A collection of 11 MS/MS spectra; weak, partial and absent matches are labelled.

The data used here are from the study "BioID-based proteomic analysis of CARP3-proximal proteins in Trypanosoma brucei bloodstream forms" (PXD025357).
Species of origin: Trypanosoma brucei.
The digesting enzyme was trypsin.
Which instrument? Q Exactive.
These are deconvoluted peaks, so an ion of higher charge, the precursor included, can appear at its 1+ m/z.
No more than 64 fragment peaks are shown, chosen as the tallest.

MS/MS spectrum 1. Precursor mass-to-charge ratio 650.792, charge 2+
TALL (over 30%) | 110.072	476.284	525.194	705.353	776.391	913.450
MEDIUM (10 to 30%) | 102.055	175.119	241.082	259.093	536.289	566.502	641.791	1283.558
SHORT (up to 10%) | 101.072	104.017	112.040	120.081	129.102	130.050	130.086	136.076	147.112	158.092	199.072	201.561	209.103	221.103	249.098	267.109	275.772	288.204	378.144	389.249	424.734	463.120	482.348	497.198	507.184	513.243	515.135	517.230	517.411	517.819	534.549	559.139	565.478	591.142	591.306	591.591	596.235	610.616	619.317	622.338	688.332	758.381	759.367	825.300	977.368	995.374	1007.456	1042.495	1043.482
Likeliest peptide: [+42.0106]-SEEHANDSTLR (0.99)
Explained intensity: 76% | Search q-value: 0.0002 | Source protein: Uncharacterized protein (Tb04.5D20.460, Q57UT7) | Protein's organism: Trypanosoma brucei
Peak annotations: y8 at 913.450; y7 at 776.391; immonium H at 110.072; y6 at 705.353; y4 at 476.284; b4 at 525.194; b2-H2O at 241.082; y1 at 175.119; a1 at 102.055; b2 at 259.093; parent-H2O(2+) at 641.791; b1 at 130.050; y9 at 1042.495; b5 at 596.235; b7 at 825.300; a4 at 497.198; y5 at 591.306; int(EH) at 267.109; int(HA) at 209.103; int(EH-H2O) at 249.098; y2 at 288.204; y3 at 389.249; y7-H2O at 758.381; y6-NH3 at 688.332; y7-NH3 at 759.367; y1-NH3 at 158.092; b9-H2O at 995.374

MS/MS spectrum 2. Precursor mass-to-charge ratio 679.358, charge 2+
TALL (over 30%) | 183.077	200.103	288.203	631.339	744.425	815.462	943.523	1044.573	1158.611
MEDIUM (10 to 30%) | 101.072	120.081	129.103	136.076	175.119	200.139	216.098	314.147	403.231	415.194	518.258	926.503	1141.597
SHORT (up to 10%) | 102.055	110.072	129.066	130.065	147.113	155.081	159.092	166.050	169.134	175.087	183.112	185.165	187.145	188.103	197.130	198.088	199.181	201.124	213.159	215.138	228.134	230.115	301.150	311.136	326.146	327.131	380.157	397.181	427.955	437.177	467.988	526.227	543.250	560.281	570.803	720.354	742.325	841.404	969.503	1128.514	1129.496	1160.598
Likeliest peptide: AQNTQALLDDIR (0.99)
Explained intensity: 76% | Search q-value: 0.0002 | Source protein: Cilia- and flagella-associated protein 45 (Tb08.4A8.180, Q57UZ3) | Protein's organism: Trypanosoma brucei
Peak annotations: y2 at 288.203; y7 at 815.462; y10 at 1158.611; b2 at 200.103; y6 at 744.425; y9 at 1044.573; y8 at 943.523; y5 at 631.339; b2-NH3 at 183.077; y1 at 175.119; y3 at 403.231; y4 at 518.258; b4 at 415.194; int(NT) at 216.098; y8-NH3 at 926.503; b3 at 314.147; y10-NH3 at 1141.597; immonium Q at 101.072; int(NT-CO) at 188.103; b4-H2O at 397.181; int(NT-H2O) at 198.088; b5-NH3 at 526.227; b5 at 543.250; int(TQA) at 301.150; int(TQ) at 230.115; y10-H2O(2+) at 570.803

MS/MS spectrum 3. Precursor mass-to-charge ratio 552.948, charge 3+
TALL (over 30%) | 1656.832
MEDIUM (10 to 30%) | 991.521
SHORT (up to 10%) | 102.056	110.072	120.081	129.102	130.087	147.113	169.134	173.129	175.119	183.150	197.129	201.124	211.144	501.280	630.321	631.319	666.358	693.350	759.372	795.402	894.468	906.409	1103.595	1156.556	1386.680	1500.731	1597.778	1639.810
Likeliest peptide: RDVLREEEEATGPR (0.90)
Explained intensity: 65% | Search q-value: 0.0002
Peak annotations: parent at 1656.832; y1 at 175.119; y7 at 759.372; immonium E at 102.056; y12(2+) at 693.350; y13 at 1500.731; y5 at 501.280; b9 at 1156.556; y6 at 630.321

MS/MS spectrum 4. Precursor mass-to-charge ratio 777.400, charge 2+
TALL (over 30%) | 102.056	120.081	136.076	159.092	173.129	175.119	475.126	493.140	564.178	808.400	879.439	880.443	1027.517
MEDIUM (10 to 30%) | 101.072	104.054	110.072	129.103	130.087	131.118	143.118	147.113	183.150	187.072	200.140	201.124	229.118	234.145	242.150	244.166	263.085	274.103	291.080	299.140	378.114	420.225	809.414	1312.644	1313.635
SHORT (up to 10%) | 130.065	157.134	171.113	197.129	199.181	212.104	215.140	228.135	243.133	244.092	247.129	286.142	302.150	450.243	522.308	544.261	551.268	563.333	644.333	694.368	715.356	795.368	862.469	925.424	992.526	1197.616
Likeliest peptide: IQDGLFWMLFQR (0.99)
Explained intensity: 33% | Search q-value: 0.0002 | Source protein: Importin-alpha re-exporter protein, putative (Tb06.26G9.200, Q587E0) | Protein's organism: Trypanosoma brucei
Peak annotations: immonium F at 120.081; y6 at 880.443; immonium W at 159.092; y1 at 175.119; y7 at 1027.517; b2 at 242.150; immonium Q at 101.072; y10 at 1312.644; immonium M at 104.054; y3 at 450.243; y4 at 563.333; y5 at 694.368; y9 at 1197.616

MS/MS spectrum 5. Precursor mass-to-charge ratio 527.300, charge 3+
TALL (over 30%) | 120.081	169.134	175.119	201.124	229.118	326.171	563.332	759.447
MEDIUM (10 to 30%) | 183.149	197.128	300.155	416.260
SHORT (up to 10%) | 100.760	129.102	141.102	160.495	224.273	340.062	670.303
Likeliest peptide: DLAPVPLDPVFGLAR (0.90)
Explained intensity: 91% | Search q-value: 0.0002 | Source protein: Aspartate aminotransferase (Tb10.70.3710, Q38BN3) | Protein's organism: Trypanosoma brucei
Peak annotations: a2 at 201.124; y7 at 759.447; y5 at 563.332; b2 at 229.118; int(PLD) at 326.171; immonium F at 120.081; int(PV-CO) at 169.134; y1 at 175.119; y4 at 416.260; int(PV) at 197.128; b3 at 300.155

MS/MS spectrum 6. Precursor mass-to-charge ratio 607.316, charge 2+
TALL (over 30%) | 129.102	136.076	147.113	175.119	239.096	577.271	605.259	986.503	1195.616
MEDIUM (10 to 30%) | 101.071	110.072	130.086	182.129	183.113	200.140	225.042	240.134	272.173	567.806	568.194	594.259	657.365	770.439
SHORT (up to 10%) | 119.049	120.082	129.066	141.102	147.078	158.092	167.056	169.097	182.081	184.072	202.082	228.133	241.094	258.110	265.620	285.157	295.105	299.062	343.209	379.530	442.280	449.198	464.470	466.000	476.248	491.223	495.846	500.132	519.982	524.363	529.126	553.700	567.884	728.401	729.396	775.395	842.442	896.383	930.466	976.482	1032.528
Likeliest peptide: QVGSNASQVAPR (0.99)
Explained intensity: 19% | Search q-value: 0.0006 | Source protein: RRM domain-containing protein (Tb10.61.3120, Q388L9) | Protein's organism: Trypanosoma brucei
Peak annotations: y10 at 986.503; y1 at 175.119; a1 at 101.071; a2 at 200.140; y2 at 272.173; y6 at 657.365; y3 at 343.209; y1-NH3 at 158.092; y8 at 842.442; y7 at 728.401; y4 at 442.280; b3 at 285.157; b2 at 228.133

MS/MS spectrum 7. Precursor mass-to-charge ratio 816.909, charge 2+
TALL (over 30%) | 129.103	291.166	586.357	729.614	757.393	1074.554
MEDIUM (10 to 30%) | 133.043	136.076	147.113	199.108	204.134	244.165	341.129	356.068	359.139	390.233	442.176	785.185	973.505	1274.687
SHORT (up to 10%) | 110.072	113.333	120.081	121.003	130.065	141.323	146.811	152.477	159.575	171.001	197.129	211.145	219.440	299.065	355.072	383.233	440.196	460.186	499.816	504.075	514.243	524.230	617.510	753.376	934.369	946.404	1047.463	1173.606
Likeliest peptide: KAYFEGGYMSVVPGK (0.60); or another sequence or form (0.40)
Peak annotations: y6 at 586.357; y1-H2O at 129.103; y1 at 147.113; y2 at 204.134; immonium Y at 136.076; b9 at 1047.463; y4-NH3 at 383.233; b9(2+) at 524.230; immonium F at 120.081

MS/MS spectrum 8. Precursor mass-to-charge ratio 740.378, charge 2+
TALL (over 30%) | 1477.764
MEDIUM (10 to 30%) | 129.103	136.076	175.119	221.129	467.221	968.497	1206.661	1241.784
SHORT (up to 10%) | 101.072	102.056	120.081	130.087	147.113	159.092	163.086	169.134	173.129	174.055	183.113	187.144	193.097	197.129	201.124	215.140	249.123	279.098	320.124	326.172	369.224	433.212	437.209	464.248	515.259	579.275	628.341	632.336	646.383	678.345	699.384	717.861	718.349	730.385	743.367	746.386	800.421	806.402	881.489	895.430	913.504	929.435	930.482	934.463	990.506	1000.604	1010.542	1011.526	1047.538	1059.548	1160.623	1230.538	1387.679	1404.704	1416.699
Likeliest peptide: SGYLEALNSIQER (0.90)
Explained intensity: 11% | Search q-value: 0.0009 | Source protein: Structural maintenance of chromosomes protein (Tb05.6E7.170, Q57UB5) | Protein's organism: Trypanosoma brucei
Peak annotations: immonium Y at 136.076; y1 at 175.119; immonium Q at 101.072; y5 at 632.336; immonium E at 102.056; y6 at 746.386; y9 at 1059.548

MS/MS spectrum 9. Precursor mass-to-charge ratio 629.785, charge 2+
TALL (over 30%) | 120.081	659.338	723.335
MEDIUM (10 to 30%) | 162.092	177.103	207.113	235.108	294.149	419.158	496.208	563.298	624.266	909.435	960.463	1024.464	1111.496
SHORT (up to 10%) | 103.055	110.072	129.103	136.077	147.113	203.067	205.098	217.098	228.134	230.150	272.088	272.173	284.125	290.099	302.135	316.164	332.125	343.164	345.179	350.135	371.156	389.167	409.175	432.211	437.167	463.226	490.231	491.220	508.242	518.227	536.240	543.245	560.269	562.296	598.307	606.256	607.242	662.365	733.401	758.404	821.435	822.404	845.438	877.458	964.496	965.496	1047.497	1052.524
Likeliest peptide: FSDSVVQSDM[+15.9949]K (0.99)
Explained intensity: 78% | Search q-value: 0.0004
Peak annotations: immonium F at 120.081; y6 at 723.335; y6-CH4SO at 659.338; a2 at 207.113; y2 at 294.149; y4 at 496.208; b2 at 235.108; y9 at 1024.464; y5 at 624.266; y9-CH4SO at 960.463; y10 at 1111.496; b4-H2O at 419.158; y8 at 909.435; y10-CH4SO at 1047.497; y8-CH4SO at 845.438; y4-CH4SO at 432.211; y7 at 822.404; y5-NH3 at 607.242; y5-CH4SO at 560.269; y7-CH4SO at 758.404; int(SD) at 203.067; b3-H2O at 332.125; a5 at 508.242; y3 at 409.175; b3 at 350.135; int(DSV-H2O) at 284.125; b4 at 437.167; int(SDS-H2O) at 272.088; y2-CH4SO at 230.150; b5-H2O at 518.227; b2-H2O at 217.098; int(SDS) at 290.099; y5-H2O at 606.256; y1-H2O at 129.103; int(SDSV) at 389.167; int(DSV) at 302.135; y1 at 147.113; b5 at 536.240; int(VQ) at 228.134; y3-CH4SO at 345.179

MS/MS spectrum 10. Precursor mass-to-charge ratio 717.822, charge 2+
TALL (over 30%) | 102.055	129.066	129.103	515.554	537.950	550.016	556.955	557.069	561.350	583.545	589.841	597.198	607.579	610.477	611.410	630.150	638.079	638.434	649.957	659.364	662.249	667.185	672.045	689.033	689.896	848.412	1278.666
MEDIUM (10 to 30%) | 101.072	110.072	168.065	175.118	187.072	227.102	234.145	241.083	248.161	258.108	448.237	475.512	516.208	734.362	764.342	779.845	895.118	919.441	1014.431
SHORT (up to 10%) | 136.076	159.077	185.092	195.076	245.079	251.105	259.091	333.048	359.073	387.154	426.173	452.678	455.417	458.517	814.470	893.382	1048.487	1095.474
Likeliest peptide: GAEEEANSQADVSK (0.90)
Explained intensity: 15% | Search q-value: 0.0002 | Source protein: Kinesin-like protein (Tb11.02.2970, Q385N8) | Protein's organism: Trypanosoma brucei
Peak annotations: y8 at 848.412; y1-H2O at 129.103; b2 at 129.066; immonium E at 102.055; y2 at 234.145; a2 at 101.072; y7 at 734.362; b3 at 258.108; y9 at 919.441; y4 at 448.237; y10 at 1048.487; b4 at 387.154

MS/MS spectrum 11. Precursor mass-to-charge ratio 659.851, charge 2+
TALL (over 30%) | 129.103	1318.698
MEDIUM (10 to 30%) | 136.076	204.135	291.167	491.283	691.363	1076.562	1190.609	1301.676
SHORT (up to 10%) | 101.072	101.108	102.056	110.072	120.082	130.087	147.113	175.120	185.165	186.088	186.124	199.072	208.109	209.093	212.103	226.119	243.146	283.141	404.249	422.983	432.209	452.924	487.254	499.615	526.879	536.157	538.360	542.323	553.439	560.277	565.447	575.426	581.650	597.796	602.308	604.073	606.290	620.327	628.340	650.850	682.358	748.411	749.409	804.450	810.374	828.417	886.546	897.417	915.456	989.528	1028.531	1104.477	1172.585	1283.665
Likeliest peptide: KNSGQLAESLSGK (0.99)
Explained intensity: 68% | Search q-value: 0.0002 | Source protein: Uncharacterized protein (Tb03.48K5.60, Q582S6) | Protein's organism: Trypanosoma brucei
Peak annotations: parent at 1318.698; y1-H2O at 129.103; y3 at 291.167; y12 at 1190.609; y7 at 691.363; y11 at 1076.562; y2 at 204.135; y5 at 491.283; y1 at 147.113; y8 at 804.450; y6 at 620.327; y10 at 989.528; immonium E at 102.056; b2-NH3 at 226.119; y1-NH3 at 130.087; b9 at 915.456; y2-H2O at 186.124; b2 at 243.146; parent-H2O(2+) at 650.850; y4 at 404.249; immonium Q at 101.072; b8 at 828.417; b6 at 628.340; b12 at 1172.585; a1 at 101.108; b10 at 1028.531; b7-NH3 at 682.358